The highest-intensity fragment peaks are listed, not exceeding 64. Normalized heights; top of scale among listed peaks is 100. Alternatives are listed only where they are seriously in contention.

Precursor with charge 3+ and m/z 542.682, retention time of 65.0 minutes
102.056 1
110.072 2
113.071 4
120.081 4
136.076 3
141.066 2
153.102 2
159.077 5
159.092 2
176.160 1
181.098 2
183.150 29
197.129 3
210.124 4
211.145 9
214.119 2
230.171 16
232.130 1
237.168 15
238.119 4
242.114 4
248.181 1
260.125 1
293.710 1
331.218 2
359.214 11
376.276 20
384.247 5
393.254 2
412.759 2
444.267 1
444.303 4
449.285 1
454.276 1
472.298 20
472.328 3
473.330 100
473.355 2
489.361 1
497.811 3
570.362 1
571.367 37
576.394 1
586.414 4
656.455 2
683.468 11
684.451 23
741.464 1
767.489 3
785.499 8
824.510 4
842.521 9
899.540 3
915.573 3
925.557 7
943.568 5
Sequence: [+229.1629]-EIVLTGTPLPK[+229.1629]
How sure: 99%
Mods: a TMT 6/10/11-plex tag on the N-terminus and a TMT 6/10/11-plex tag on K11
Molecular formula: C70[13C]8H134N14[15N]2O20
Explained intensity: 86%
Bond coverage: 10 of 10
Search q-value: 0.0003
Measured neutral mass: 1625.024 Da
Residues whose order the peaks leave open: none
Annotated peaks: imm(E) = 102.056, TG-H2O internal = 141.066, TG internal = 159.077, PL-CO internal = 183.150, PL internal = 211.145, cleaved tag = 230.171, y2(2+) = 237.168, TGT-H2O internal = 242.114, TGT internal = 260.125, y3(2+) = 293.710, a1 = 331.218, b1 = 359.214, y1 = 376.276, y5-NH3(2+) = 384.247, y6-NH3(2+) = 412.759, a2 = 444.303, b2 = 472.298, y2 = 473.330, b3 = 571.367, y3 = 586.414, a4 = 656.455, y4 = 683.468, b4 = 684.451, b5-H2O = 767.489, b5 = 785.499, b6-H2O = 824.510, b6 = 842.521, a7 = 915.573, b7-H2O = 925.557, b7 = 943.568

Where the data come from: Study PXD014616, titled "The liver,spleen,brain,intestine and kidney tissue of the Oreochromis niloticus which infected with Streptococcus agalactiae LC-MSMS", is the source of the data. Source organism: Oreochromis niloticus niloticus. Conditions of this sample: fraction: 5. Digestion was done with trypsin. MS2 spectra: HCD, acquired on Q Exactive.